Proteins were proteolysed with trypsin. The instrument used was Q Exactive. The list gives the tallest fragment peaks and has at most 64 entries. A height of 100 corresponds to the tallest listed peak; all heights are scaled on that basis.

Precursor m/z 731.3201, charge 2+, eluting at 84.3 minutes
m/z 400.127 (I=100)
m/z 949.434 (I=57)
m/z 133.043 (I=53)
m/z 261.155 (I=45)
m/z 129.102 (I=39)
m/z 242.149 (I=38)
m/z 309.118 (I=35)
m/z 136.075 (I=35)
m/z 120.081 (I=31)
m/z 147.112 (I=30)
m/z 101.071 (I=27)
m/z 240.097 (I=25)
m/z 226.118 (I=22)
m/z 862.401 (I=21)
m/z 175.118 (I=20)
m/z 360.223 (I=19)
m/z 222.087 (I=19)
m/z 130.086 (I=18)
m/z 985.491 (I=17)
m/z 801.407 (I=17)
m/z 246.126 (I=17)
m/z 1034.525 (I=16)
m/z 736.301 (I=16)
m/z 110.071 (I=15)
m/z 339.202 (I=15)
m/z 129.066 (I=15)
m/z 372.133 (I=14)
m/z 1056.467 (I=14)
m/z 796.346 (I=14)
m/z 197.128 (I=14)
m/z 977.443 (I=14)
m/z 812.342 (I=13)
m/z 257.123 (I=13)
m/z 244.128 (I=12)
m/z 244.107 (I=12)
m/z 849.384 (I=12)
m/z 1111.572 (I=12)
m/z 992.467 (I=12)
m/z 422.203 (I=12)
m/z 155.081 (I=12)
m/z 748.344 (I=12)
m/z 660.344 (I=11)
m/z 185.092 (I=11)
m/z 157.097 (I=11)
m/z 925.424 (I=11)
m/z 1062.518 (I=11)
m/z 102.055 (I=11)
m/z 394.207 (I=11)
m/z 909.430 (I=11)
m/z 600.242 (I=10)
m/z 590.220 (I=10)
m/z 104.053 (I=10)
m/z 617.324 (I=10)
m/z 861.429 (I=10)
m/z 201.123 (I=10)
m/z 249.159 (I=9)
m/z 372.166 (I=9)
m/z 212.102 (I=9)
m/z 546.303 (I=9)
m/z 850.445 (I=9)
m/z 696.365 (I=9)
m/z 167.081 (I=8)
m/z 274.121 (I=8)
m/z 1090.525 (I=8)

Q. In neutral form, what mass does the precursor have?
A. Applying (m/z − 1.00728) × 2 yields 1460.626 Da.

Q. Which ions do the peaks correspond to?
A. y1 at 147.112 | y2 at 261.155 | y3 at 360.223 | y4 at 546.303 | y5 at 660.344 | y7 at 862.401 | y8 at 949.434 | y9 at 1062.518 | b2 at 240.097 | b3 at 400.127 | b5 at 600.242 | y1-H2O at 129.102 | y1-NH3 at 130.086 | y2-NH3 at 244.128 | b2-H2O at 222.087 | a2 at 212.102 | a3 at 372.133 | immonium Q at 101.071 | immonium C(cam) at 133.043

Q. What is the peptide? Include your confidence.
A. [-17.0265]-QQC[+57.0215]LSSDNWVNK (90%)

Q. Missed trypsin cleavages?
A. No site was missed.